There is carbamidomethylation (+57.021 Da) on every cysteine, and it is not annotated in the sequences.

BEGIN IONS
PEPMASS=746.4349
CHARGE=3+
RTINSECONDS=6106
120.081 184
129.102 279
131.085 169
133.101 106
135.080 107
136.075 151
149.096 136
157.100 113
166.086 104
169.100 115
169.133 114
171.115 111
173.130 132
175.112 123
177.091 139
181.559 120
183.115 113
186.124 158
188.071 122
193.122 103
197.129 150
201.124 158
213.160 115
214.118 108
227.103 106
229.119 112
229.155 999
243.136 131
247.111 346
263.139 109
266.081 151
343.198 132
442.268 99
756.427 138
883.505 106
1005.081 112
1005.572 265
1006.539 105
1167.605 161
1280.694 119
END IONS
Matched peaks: none made
Proposed sequence: no confident match
Neutral mass: 2236.283 Da

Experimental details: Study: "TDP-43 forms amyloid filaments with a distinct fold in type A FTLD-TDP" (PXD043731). Sample: Homo sapiens. The sample was digested using chymotrypsin. Fragmentation by HCD; spectra measured on Orbitrap Eclipse.